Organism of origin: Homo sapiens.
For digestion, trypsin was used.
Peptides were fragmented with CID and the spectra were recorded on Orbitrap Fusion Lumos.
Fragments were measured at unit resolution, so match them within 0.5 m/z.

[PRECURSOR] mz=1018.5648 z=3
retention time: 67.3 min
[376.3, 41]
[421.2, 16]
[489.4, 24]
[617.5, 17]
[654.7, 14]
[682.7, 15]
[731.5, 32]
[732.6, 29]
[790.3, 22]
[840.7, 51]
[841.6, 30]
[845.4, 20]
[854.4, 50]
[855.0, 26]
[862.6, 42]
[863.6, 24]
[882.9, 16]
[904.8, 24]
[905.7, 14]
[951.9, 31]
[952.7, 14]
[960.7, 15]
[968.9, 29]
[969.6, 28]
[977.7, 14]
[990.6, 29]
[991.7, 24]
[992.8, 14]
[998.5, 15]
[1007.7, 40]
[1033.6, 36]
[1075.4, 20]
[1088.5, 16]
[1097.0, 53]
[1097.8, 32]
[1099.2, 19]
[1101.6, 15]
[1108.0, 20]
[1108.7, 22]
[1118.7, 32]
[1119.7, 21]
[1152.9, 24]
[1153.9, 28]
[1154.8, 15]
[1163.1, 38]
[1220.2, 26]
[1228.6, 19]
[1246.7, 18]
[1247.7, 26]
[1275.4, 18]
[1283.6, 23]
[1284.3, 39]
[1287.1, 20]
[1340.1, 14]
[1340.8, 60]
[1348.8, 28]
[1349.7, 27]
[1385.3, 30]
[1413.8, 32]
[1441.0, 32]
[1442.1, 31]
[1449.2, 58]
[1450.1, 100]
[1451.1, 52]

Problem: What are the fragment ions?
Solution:
376.3: y1
489.4: y2
617.5: y3
682.7: b11++
731.5: y4
790.3: b14++
840.7: b4
841.6: b4 isotope
854.4: b15++
862.6: y5
863.6: y5 isotope
904.8: b16++
951.9: y16++
968.9: b17++
990.6: y6
1097.0: b19++
1108.0: y20++
1118.7: y7
1119.7: y7 isotope
1152.9: b8
1246.7: y8
1283.6: b22++
1340.1: b23++

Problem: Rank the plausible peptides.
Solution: (tmt)-GPVK(tmt)PTGGPGGGGTQTQQQMNQLK(tmt)
ID confidence: confident
Alternative assignments: n/a

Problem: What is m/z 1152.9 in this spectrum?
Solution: At m/z 1152.9 the ion is b8, which denotes the first 8 residues (GPVKPTGG), charge 1+.